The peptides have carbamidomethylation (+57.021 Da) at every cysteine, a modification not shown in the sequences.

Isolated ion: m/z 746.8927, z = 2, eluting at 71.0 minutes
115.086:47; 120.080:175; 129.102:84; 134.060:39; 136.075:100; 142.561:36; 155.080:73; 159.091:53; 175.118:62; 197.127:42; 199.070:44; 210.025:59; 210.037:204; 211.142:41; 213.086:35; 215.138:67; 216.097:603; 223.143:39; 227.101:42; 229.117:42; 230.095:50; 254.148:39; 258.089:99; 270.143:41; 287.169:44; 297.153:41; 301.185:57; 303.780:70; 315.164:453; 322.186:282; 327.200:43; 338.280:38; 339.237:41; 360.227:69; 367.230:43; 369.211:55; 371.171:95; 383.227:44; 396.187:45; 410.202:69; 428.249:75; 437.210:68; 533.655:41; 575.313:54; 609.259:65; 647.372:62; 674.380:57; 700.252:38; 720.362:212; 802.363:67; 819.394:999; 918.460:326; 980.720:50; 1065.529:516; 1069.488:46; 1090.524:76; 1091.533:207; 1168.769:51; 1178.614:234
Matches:
- TNVLFVPLGDDFR [0.99]
Elemental formula: C69H105N17O20 | Theoretical neutral mass: 1491.7722 Da | Error: -0.9 ppm | Explained intensity: 65% | Backbone bonds with an ion: 9 of 12 | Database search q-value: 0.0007 | Protein match: Alpha-mannosidase (LOC116299384, A0A6P8I7D4) | Position in protein: 448-460 | Neutral mass: 1491.771 Da
Peak assignments:
819.394 → y7
216.097 → b2
1065.529 → y9
315.164 → b3
918.460 → y8
322.186 → y2
1178.614 → y10
120.080 → immonium F
428.249 → b4
410.202 → y7++
360.227 → internal VLF
437.210 → y3
802.363 → y7-NH3
609.259 → y5
175.118 → y1
674.380 → b6
575.313 → b5
199.070 → b2-NH3
287.169 → a3
367.230 → internal VPLG
327.200 → internal NVL
197.127 → internal VP
297.153 → b3-H2O
211.142 → internal PL

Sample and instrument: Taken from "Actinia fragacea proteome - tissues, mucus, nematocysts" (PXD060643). Derived from Actinia fragacea. Conditions of this sample: extract: SDT buffer protein extract, trypsin digest. Proteins were cut into peptides with trypsin. Mass spectrometer: Q Exactive HF. Fragmentation method: HCD.